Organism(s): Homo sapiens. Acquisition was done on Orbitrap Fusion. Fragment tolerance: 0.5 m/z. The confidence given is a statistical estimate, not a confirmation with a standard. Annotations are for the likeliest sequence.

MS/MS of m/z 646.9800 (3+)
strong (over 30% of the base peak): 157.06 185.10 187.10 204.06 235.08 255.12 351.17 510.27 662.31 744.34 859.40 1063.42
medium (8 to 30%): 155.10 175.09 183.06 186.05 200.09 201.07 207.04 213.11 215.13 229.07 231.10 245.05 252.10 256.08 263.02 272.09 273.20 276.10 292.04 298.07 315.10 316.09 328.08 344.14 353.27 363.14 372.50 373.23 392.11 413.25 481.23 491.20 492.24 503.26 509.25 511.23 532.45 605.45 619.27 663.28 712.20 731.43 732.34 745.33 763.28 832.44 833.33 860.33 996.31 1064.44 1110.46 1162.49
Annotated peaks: 413.25 (y3), 510.27 (y4), 744.34 (y6), 859.40 (y7), 1063.42 (y9), 532.45 (y9++), 1162.49 (y10), 492.24 (y4-H2O), 157.06 (a2), 185.10 (y1 or b2), 298.07 (b3-H2O or y2-H2O), 316.09 (b3 or y2), 511.23 (y4 M+1), 745.33 (y6 M+1), 860.33 (y7 M+1), 1064.44 (y9 M+1)
Proposed peptide: SPMVSFGAVGFDPHPPMR[+10.0083]
Confidence: 99%
Mods: a heavy SILAC label on R18 | Theoretical neutral mass: 1937.9156 Da | Error: +1.3 ppm | Matched intensity: 36%